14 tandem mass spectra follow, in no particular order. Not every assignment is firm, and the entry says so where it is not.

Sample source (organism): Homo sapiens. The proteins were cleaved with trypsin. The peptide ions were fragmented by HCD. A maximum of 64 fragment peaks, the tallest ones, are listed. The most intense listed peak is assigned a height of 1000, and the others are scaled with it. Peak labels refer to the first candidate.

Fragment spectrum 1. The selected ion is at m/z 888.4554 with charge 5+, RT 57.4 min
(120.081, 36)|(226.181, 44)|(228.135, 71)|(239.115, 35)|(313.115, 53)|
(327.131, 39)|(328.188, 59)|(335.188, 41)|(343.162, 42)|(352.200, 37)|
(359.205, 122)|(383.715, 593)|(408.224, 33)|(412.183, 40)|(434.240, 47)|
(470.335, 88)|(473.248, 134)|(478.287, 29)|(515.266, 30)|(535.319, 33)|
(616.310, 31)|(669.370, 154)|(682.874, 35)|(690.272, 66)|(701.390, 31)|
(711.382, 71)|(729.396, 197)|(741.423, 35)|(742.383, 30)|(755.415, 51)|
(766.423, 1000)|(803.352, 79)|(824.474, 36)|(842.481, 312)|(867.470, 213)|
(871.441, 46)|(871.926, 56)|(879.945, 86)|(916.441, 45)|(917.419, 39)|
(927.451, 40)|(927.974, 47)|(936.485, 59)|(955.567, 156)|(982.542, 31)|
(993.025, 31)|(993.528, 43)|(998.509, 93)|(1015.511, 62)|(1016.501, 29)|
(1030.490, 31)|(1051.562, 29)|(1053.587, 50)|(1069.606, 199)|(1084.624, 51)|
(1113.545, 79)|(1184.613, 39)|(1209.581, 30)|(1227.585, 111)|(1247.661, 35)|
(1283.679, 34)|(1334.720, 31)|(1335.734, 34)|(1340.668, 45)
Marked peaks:
120.081,imm F
228.135,int LN
239.115,b2
327.131,int NPD
328.188,int LVD
335.188,y6(2+)
343.162,int VDQ
352.200,b3
359.205,y3
383.715,y7(2+)
408.224,int PPVN
434.240,y8(2+)
473.248,y4
478.287,b8(2+)
515.266,b4
616.310,b5
669.370,y6
690.272,int PDNSFE
711.382,b6-H2O
729.396,b6
766.423,y7
824.474,b7-H2O
842.481,b7
867.470,y8
879.945,b15(2+)
927.974,b16-NH3(2+)
936.485,b16(2+)
955.567,b8
993.025,b17(2+)
993.528,b17(2+) iso1
998.509,y9
1069.606,b9
1113.545,y10
1209.581,y11-H2O
1227.585,y11
1340.668,y12
Proposed peptide: THLYTLILNPDNSFEILVDQSVVNSGNLLNDMTPPVNPSR isolated at M+1 (0.65); or THLYTLILNPDNSFEILVDQSVVN(deam)SGNLLNDMTPPVNPSR (0.10); or THLYTLILNPDNSFEILVDQSVVNSGN(deam)LLNDMTPPVNPSR (0.10); or THLYTLILNPDNSFEILVDQ(deam)SVVNSGNLLNDMTPPVNPSR (0.05)

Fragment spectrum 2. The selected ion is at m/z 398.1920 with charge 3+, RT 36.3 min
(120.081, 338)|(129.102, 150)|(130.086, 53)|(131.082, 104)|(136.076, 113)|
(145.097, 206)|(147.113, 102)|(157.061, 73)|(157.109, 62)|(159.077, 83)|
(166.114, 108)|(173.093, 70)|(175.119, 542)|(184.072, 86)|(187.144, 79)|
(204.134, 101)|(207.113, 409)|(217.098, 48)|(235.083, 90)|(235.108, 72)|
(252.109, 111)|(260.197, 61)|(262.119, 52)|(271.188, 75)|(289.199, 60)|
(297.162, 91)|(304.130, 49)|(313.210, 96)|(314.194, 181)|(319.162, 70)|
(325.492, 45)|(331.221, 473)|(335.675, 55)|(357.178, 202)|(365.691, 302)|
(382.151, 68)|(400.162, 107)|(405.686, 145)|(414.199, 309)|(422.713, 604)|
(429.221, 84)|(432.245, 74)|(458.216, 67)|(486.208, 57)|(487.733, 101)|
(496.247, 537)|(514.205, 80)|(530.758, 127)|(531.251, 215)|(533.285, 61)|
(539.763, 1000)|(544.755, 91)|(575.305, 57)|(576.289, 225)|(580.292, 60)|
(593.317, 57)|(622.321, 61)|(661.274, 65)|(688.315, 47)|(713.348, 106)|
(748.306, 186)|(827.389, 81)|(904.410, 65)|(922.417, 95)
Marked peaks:
120.081,imm F
157.109,y1-H2O
166.114,y2(2+)
175.119,y1
184.072,b2-H2O
207.113,int SF-CO
217.098,int SF-H2O
235.108,int SF
252.109,int NH
262.119,int FN
297.162,y4(2+)
313.210,y2-H2O
314.194,y2-NH3
331.221,y2
357.178,y5-NH3(2+)
365.691,y5(2+)
400.162,int HFD
414.199,y6-NH3(2+)
422.713,y6(2+)
429.221,y3-NH3
486.208,int SFNH
487.733,y7-NH3(2+)
496.247,y7(2+)
514.205,int NHFD
530.758,y8-H2O(2+)
531.251,y8-NH3(2+)
539.763,y8(2+)
575.305,y4-H2O
576.289,y4-NH3
593.317,y4
713.348,y5-NH3
827.389,y6-NH3
Proposed peptide: (carb)-ASFNHFDRR (0.99)
Residues whose order the peaks leave open: F6-D7

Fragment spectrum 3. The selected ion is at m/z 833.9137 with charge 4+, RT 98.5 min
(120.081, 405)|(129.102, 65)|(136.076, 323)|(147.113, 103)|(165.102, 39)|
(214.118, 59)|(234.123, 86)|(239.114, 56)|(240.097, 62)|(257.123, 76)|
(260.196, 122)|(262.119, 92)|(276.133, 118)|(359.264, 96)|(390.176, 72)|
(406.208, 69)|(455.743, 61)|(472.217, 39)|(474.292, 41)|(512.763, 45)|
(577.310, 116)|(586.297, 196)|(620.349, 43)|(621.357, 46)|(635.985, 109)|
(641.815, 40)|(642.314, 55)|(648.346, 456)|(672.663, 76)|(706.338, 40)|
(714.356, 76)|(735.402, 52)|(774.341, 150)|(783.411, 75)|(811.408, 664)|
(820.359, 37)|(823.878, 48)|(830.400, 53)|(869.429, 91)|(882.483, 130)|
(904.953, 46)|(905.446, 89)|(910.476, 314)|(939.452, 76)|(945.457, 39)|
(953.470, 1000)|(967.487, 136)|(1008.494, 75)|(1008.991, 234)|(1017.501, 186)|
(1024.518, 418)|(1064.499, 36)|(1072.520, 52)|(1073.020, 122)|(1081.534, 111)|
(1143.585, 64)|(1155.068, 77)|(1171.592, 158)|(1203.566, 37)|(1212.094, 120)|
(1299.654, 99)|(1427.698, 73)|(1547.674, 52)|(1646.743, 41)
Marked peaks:
120.081,imm F
129.102,y1-H2O
136.076,imm Y
147.113,y1
214.118,int VN
234.123,int NF-CO
257.123,int QQ
260.196,y2
262.119,int NF
276.133,int FQ
359.264,y3
390.176,int NFQ
406.208,b7(2+)
455.743,b8(2+)
472.217,int DAER
474.292,y4
512.763,b9(2+)
577.310,b5
586.297,b10(2+)
620.349,a6
621.357,y5
635.985,y17(3+)
641.815,b11-NH3(2+)
642.314,b11-NH3(2+) iso1
648.346,b6
714.356,b12(2+)
735.402,y6
783.411,a7
811.408,b7
869.429,y15(2+)
882.483,a8
904.953,y16(2+)
910.476,b8
953.470,y17(2+)
967.487,y8
1008.494,y18-H2O(2+)
1008.991,y18-NH3(2+)
1017.501,y18(2+)
1024.518,b9
1064.499,y9-H2O
1072.520,y19-H2O(2+)
1073.020,y19-NH3(2+)
1081.534,y19(2+)
1155.068,y20(2+)
1171.592,b10
1203.566,y21-NH3(2+)
1212.094,y21(2+)
1299.654,b11
1427.698,b12
Proposed peptide: RSLGYAYVNFQQPADAERALDTMNFDVIK (0.99)
Residues whose order the peaks leave open: R1-Y5, D15-D21, T22-M23

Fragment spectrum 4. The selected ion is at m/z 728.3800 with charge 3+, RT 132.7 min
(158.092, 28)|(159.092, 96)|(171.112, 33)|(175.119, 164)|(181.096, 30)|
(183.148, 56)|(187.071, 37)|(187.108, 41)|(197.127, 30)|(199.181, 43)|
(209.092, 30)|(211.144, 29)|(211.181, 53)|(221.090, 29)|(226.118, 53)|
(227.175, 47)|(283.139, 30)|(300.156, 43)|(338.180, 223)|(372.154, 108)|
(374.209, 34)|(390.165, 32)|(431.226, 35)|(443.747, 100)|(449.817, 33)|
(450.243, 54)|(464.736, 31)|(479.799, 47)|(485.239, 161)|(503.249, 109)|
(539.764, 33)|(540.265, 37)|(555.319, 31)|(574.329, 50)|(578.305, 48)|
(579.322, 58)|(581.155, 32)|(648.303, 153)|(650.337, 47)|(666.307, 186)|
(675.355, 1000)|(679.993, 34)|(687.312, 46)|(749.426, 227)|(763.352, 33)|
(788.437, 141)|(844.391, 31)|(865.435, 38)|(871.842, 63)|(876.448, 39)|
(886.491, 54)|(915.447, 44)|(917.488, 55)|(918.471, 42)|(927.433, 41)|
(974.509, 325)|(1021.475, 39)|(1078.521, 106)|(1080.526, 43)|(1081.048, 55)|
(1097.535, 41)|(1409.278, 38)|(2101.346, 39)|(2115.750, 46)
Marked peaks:
158.092,y1-NH3
171.112,int GL
175.119,y1
183.148,int PL-CO
187.071,int GE
209.092,b2-H2O
211.144,int PL
221.090,int YG
226.118,int PQ
283.139,int PQG
300.156,int LGE
338.180,y6(2+)
372.154,b3-H2O
374.209,int PYL
390.165,b3
431.226,int PLYG
450.243,y4
485.239,b4-H2O
503.249,b4
578.305,y5
648.303,b5-H2O
666.307,b5
675.355,y6
763.352,b6
788.437,y7
876.448,b7
917.488,y8
974.509,y9
1078.521,b9-H2O
Proposed peptide: (ac)-SPYLYPLYGLGELPQGFAR (0.99)
Residues whose order the peaks leave open: S1-Y3, Y8-L10, G16-A18

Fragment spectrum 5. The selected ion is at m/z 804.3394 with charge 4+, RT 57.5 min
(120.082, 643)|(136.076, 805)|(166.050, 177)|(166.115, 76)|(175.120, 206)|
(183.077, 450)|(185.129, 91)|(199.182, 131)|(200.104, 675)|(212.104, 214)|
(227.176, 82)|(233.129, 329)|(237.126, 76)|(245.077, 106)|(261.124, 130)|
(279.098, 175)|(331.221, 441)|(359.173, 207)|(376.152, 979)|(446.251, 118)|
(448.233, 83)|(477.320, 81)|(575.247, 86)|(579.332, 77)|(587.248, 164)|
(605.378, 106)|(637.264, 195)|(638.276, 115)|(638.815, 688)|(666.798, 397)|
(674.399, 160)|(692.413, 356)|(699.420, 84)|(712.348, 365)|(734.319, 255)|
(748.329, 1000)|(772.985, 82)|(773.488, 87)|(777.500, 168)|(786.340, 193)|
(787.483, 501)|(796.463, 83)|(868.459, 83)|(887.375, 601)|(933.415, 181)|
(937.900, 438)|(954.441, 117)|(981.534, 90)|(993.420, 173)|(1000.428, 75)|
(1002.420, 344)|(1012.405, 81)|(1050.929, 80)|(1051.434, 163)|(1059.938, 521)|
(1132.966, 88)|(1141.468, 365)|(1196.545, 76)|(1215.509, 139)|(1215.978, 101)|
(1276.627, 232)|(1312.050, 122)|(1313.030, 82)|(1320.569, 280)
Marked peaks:
120.082,imm F
136.076,imm Y
166.115,y2(2+)
175.120,y1
183.077,b2-NH3
200.104,b2
212.104,int PN
233.129,int PY-CO
245.077,int DE
261.124,int PY
279.098,int YD
331.221,y2
359.173,int PNF
376.152,int PYD
446.251,y3
575.247,b5
587.248,int PYDPN
637.264,int PNFYD
666.798,y11(2+)
734.319,int PYDPNF
748.329,y12(2+)
786.340,b7
887.375,y14(2+)
933.415,b8
937.900,y15(2+)
993.420,y16-H2O(2+)
1002.420,y16(2+)
1050.929,y17-H2O(2+)
1051.434,y17-H2O(2+) iso1
1059.938,y17(2+)
1132.966,y18-NH3(2+)
1141.468,y18(2+)
1312.050,y21-NH3(2+)
Proposed peptide: AQPYDPNFYDETYDYGGFTMMFDDRR (0.99)
Residues whose order the peaks leave open: A1-Q2, P3-D5, P6-N7, Y13-D14, G16-D23

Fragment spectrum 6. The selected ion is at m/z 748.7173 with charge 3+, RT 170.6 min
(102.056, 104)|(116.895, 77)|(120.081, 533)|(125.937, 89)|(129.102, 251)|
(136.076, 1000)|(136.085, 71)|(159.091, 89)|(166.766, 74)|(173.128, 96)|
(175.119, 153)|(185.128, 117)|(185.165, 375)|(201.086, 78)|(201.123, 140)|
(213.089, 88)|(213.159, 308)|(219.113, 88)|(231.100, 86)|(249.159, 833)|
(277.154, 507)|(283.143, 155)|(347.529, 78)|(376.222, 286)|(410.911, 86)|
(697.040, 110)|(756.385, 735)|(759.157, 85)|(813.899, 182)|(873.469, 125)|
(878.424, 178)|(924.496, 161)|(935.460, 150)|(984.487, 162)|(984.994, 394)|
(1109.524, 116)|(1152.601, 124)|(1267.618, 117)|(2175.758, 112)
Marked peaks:
102.056,imm E
120.081,imm F
136.076,imm Y
173.128,int LS-CO
175.119,y1
185.165,int IV-CO
201.123,int LS
213.159,int IV
249.159,a2
277.154,b2
376.222,b3
756.385,y14(2+)
813.899,y15(2+)
878.424,y16(2+)
924.496,y9
935.460,b17(2+)
984.487,y18(2+)
1152.601,y11
1267.618,y12
Proposed peptide: YIVIEDPFDLN(deam)HNLGAGLSR (0.95)
Residues whose order the peaks leave open: Y1-I2, P7-F8, L10-N11, H12-G17, L18-S19

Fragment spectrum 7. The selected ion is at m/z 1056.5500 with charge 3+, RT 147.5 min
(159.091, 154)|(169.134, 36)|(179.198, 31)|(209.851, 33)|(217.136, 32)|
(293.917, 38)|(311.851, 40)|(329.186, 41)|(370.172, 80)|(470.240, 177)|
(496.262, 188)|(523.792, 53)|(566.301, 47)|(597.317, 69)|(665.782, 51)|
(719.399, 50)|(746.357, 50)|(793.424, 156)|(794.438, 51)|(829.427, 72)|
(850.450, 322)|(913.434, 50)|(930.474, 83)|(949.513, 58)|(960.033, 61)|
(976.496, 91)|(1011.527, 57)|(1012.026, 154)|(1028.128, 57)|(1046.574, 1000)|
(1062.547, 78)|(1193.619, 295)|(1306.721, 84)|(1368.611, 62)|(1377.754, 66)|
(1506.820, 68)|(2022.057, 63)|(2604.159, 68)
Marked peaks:
159.091,imm W
370.172,int PSGQ
470.240,b4-H2O
496.262,y4
523.792,y10(2+)
597.317,y5
793.424,y7
850.450,y8
913.434,b8-H2O
949.513,y9
1011.527,y19(2+)
1012.026,y19(2+) iso1
1046.574,y10
1193.619,y11
1306.721,y12
1377.754,y13
2022.057,y19
Proposed peptide: LSWTLDSQLTPSGQFQALFPVGPVTPSHR isolated at M+1 (0.85); or other (0.15)
Residues whose order the peaks leave open: L1-T10, P11-Q16, P23-V24, P26-R29

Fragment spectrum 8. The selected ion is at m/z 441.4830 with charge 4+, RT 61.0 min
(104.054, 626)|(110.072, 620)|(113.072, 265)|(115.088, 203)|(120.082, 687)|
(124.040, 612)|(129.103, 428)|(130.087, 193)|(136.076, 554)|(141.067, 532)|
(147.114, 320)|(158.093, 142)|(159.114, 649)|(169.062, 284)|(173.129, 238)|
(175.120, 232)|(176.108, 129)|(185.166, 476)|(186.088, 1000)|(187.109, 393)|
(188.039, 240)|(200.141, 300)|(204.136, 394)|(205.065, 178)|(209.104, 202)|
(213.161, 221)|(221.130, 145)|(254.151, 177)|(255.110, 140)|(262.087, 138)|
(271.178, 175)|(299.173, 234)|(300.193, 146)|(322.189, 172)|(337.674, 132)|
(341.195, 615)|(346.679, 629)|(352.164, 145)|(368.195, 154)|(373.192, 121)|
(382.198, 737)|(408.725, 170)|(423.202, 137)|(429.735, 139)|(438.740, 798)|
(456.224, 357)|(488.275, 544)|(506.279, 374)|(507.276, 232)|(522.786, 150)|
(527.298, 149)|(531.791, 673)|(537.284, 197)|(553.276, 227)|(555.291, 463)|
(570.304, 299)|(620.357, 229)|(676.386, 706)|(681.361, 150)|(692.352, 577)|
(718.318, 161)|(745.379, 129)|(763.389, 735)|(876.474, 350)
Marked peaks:
104.054,imm M
110.072,imm H
129.103,y1-H2O
130.087,y1-NH3
147.114,y1
158.093,a2
169.062,b2-NH3
185.166,int VI-CO
186.088,b2
187.109,y2-NH3
204.136,y2
209.104,int AH
213.161,int VI
271.178,a3
299.173,b3
300.193,int SVI
322.189,int IAH
337.674,y6-H2O(2+)
341.195,y3
346.679,y6(2+)
352.164,int HVD
373.192,y7-H2O(2+)
382.198,y7(2+)
423.202,int AHVD
429.735,y8-H2O(2+)
438.740,y8(2+)
456.224,y4
488.275,y9(2+)
522.786,y10-H2O(2+)
531.791,y10(2+)
537.284,y5-H2O
553.276,b5-NH3
555.291,y5
570.304,b5
692.352,y6
745.379,y7-H2O
763.389,y7
876.474,y8
Proposed peptide: ANIRN(deam)MSVIAHVDHGK (0.98)
Residues whose order the peaks leave open: A1-N2, R4-N5

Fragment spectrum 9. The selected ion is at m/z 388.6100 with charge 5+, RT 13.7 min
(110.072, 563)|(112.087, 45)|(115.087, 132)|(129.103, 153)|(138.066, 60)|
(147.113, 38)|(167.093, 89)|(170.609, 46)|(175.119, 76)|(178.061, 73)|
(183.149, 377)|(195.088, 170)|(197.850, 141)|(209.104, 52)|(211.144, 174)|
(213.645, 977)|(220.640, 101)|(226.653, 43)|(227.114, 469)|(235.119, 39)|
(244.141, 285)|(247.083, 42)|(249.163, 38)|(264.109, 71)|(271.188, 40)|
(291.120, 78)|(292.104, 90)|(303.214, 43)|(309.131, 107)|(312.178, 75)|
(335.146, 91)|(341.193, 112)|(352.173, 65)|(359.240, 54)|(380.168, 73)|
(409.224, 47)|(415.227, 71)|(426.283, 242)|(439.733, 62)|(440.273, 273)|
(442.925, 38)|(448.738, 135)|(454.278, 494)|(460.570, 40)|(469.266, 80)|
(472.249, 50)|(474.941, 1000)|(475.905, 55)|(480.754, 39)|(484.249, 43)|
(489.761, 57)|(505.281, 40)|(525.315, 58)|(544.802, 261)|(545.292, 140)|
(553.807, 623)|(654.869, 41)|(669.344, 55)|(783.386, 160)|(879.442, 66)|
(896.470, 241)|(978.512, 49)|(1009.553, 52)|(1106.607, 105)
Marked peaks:
110.072,imm H
112.087,imm R-NH3
129.103,y1-H2O
147.113,y1
167.093,int GH-CO
183.149,int PL-CO
195.088,int GH
211.144,int PL
220.640,y3(2+)
227.114,b2-NH3
235.119,int HP
244.141,b2
303.214,y2
309.131,int NGH
341.193,b3
380.168,int ANGH
415.227,y10(3+)
426.283,a4
440.273,y3
448.738,y7(2+)
454.278,b4
472.249,y12(3+)
505.281,y8(2+)
525.315,b5
545.292,y9-NH3(2+)
553.807,y9(2+)
669.344,y5
783.386,y6
879.442,y7-NH3
896.470,y7
1009.553,y8
1106.607,y9
Proposed peptide: SRPLANGHPILNNN(deam)HRK (0.80); or SRPLANGHPILNN(deam)NHRK (0.10)
Same sequence; the site is what is uncertain.

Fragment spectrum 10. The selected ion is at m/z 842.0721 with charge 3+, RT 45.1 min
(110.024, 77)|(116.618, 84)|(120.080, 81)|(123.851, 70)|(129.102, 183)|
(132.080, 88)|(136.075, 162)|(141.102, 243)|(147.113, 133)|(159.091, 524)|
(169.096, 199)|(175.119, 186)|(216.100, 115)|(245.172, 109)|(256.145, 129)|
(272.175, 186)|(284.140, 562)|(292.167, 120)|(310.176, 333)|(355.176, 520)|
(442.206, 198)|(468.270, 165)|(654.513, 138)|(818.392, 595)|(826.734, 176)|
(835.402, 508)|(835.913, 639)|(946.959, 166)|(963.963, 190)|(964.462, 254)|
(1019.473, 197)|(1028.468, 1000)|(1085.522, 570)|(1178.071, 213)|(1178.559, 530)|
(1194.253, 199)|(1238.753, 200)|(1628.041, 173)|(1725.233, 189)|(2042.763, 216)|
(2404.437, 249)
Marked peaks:
129.102,y1-H2O
136.075,imm Y
141.102,a2
147.113,y1
159.091,imm W
169.096,b2
292.167,y2-H2O
310.176,y2
355.176,b3
835.402,y13(2+)
963.963,y15(2+)
964.462,y15(2+) iso1
1019.473,y16-H2O(2+)
1028.468,y16(2+)
1178.071,y18(2+)
Proposed peptide: APWIEQEGPEYWDRNTQIYK isolated at M+1 (0.90)
Residues whose order the peaks leave open: A1-P2, Q6-E7, G8-I18

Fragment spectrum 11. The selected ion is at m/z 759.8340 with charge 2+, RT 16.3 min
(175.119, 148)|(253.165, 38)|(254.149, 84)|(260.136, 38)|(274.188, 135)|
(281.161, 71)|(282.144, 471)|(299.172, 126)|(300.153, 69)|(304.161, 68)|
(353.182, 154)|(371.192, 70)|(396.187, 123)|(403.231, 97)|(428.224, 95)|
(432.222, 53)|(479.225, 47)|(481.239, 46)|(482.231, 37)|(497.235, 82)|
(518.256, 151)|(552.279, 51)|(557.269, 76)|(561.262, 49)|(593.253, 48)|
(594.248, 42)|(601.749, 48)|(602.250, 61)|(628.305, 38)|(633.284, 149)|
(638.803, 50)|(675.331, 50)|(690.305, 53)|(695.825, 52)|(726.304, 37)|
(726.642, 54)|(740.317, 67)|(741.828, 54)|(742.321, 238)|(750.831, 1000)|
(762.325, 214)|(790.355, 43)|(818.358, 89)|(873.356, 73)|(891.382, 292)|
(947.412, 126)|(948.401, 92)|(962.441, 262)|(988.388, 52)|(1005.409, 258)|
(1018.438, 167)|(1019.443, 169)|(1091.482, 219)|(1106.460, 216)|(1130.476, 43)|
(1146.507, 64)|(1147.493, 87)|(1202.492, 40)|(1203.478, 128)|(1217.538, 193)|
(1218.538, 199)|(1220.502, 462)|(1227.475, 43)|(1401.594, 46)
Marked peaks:
175.119,y1
274.188,y2
281.161,b2-H2O
282.144,b2-NH3
299.172,b2
396.187,b3-NH3
403.231,y3
497.235,b4-NH3
518.256,y4
601.749,y10-H2O(2+)
602.250,y10-H2O(2+) iso1
628.305,b5
633.284,y5
740.317,b6-NH3
750.831,p-H2O(2+)
762.325,y6
873.356,y7-H2O
988.388,y8-NH3
1005.409,y8
1106.460,y9
1202.492,y10-H2O
1203.478,y10-NH3
1220.502,y10
1227.475,b10-H2O
Proposed peptide: (ac)-QKNTNEEDDEVR (0.95)
Residues whose order the peaks leave open: Q1-K2

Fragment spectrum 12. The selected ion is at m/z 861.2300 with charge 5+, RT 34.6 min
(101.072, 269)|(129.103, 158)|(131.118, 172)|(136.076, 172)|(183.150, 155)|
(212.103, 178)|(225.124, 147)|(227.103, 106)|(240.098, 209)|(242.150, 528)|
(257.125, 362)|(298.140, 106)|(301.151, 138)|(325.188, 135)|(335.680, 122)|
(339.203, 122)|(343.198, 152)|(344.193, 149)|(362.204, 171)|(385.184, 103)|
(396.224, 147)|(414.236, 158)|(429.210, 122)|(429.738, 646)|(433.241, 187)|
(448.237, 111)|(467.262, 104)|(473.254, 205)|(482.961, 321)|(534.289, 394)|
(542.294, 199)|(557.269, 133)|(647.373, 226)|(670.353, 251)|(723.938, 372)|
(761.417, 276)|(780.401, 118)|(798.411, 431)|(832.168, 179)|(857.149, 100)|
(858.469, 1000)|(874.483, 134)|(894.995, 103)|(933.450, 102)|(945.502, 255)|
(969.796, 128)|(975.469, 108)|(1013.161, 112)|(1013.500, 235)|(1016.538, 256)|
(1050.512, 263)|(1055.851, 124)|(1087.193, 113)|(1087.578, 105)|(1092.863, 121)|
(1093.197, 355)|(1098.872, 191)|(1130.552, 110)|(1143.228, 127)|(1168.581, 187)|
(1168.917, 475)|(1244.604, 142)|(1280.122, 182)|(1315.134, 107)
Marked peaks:
101.072,imm Q
129.103,y1-H2O
136.076,imm Y
212.103,int PN
225.124,b2-NH3
242.150,b2
257.125,int QQ
301.151,int QTA
325.188,b3-H2O
339.203,int QPL
343.198,b3
344.193,y3-H2O
362.204,y3
385.184,int QQQ
396.224,b4-H2O
414.236,b4
429.210,int QTAQ
429.738,y8(2+)
433.241,y4
467.262,int QQPL
473.254,y9(2+)
534.289,y5
542.294,b5
647.373,y6
670.353,b6
761.417,y7
780.401,b7-H2O
798.411,b7
858.469,y8
945.502,y9
1013.500,y27(3+)
1016.538,y10
1087.578,y11
1098.872,y29(3+)
1168.917,y31(3+)
Proposed peptide: LQTAQQQPLQQLQQQQQYHHHHAQ(deam)QSAAASPNLTASQK (0.10); or LQTAQQQPLQQLQQQQQYHHHHAQQ(deam)SAAASPNLTASQK (0.10); or LQTAQQQPLQQLQQQQQYHHHHAQQSAAASPNLTASQK isolated at M+1 (0.10); or LQTAQQQPLQQLQ(deam)QQQQYHHHHAQQSAAASPNLTASQK (0.10); or other (0.60)

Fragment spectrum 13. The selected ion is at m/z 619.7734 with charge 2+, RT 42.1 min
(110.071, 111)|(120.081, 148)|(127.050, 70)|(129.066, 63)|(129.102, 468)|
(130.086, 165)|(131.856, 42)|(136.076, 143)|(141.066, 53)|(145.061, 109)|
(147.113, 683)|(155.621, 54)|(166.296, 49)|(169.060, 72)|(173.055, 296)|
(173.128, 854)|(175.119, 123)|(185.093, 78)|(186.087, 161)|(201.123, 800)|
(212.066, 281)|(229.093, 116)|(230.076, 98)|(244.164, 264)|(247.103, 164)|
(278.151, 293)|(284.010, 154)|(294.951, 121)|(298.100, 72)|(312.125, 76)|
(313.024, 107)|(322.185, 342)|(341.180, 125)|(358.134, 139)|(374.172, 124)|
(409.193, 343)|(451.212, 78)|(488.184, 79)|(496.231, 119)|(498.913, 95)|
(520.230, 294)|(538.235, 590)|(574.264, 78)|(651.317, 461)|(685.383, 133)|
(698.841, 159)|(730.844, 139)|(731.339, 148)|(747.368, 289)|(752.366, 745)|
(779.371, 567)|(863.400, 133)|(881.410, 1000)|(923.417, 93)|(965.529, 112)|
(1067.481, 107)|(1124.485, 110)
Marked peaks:
129.102,y1-H2O
130.086,y1-NH3
145.061,a2
147.113,y1
173.055,b2
186.087,int GQ
212.066,b3-H2O
230.076,b3
278.151,y2
358.134,b4
374.172,int IEM
409.193,y3
496.231,y8-H2O(2+)
520.230,y4-H2O
538.235,y4
651.317,y5
752.366,y6
863.400,y7-H2O
881.410,y7
Proposed peptide: N(deam)GGQETIEMMK (0.95)
Residues whose order the peaks leave open: N1-G2

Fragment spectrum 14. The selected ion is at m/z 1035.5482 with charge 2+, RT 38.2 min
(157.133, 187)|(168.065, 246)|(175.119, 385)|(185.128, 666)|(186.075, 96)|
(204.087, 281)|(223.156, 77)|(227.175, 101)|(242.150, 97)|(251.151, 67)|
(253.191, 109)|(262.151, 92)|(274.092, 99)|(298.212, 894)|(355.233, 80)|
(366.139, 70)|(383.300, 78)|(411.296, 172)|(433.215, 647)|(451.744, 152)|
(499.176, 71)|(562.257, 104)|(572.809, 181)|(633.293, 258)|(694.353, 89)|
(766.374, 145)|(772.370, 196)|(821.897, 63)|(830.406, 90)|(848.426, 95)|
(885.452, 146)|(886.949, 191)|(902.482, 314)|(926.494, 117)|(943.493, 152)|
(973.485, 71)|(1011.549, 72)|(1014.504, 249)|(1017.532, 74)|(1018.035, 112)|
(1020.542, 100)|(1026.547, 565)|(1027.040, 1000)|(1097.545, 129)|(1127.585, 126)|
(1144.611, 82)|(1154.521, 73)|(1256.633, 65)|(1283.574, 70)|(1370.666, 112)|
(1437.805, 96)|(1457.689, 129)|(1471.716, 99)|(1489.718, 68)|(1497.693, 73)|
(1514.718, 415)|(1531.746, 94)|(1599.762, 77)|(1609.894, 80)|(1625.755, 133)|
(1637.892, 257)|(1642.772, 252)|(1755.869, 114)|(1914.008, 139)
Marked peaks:
157.133,a2
175.119,y1
185.128,b2
227.175,int LL
242.150,int LQ
262.151,y2
298.212,b3
355.233,int LLQ
383.300,a4
411.296,b4
433.215,y4
562.257,y5
572.809,y10(2+)
633.293,y6
694.353,y12(2+)
766.374,y14(2+)
772.370,y7-NH3
821.897,y15-NH3(2+)
830.406,y15(2+)
885.452,y8-NH3
886.949,y16(2+)
902.482,y8
926.494,b9
943.493,y17(2+)
1014.504,y9-NH3
1026.547,p-H2O(2+)
1027.040,p-NH3(2+)
1127.585,y10-NH3
1144.611,y10
1256.633,y11-NH3
1370.666,y12-NH3
1437.805,b13
1457.689,y13-NH3
1514.718,y14-NH3
1531.746,y14
1609.894,a15
1637.892,b15
1642.772,y15-NH3
1755.869,y16-NH3
Proposed peptide: ALLLQGSNEIEIRAEGNSR (0.99)
Residues whose order the peaks leave open: A1-L2, G6-S7, N8-E9, I10-E11, I12-R13, G16-N17